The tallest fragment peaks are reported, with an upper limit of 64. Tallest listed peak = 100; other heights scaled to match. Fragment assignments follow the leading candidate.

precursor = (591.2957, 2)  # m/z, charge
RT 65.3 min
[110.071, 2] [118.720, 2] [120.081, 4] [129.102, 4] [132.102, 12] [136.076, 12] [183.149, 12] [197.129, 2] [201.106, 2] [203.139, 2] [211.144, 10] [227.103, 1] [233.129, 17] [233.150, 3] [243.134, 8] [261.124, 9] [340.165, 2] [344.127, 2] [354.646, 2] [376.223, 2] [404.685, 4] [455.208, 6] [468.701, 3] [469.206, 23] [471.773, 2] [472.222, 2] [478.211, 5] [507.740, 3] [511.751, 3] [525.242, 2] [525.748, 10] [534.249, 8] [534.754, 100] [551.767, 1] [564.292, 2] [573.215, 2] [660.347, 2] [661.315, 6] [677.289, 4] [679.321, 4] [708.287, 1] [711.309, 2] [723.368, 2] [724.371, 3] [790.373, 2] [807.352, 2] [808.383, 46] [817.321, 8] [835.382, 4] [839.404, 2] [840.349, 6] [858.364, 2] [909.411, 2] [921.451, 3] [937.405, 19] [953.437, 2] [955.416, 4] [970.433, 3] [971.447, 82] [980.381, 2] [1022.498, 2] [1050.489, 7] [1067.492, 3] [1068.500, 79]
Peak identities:
120.081 → imm F
132.102 → y1
136.076 → imm Y
183.149 → a2
211.144 → b2
233.129 → int. PY-28
243.134 → y2-18
261.124 → int. PY
525.748 → b8(2+)
534.754 → y8(2+)
564.292 → int. PYFR
660.347 → b5-17
661.315 → y5
679.321 → int. PYFRD
790.373 → y6-18
808.383 → y6
921.451 → b7
953.437 → y7-18
971.447 → y7
1022.498 → a8
1050.489 → b8
1068.500 → y8
Assignment: IPYFRDEEL, 99%
Modified residues: none
Formula: C55H80N12O17
Precursor mass error: +0.3 ppm
Explained intensity: 73%
Bond coverage: 6 of 8
Precursor neutral mass: 1180.577 Da

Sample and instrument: This sample is of Homo sapiens origin. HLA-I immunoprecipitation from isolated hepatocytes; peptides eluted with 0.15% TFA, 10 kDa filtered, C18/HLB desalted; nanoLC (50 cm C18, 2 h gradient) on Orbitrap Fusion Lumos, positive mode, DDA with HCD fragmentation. Recorded for this sample: extract: HLA-I bound peptides (immunoprecipitation). Protease treatment was omitted before the peptides were measured. Mass spectrometer Orbitrap Fusion Lumos, fragmentation HCD.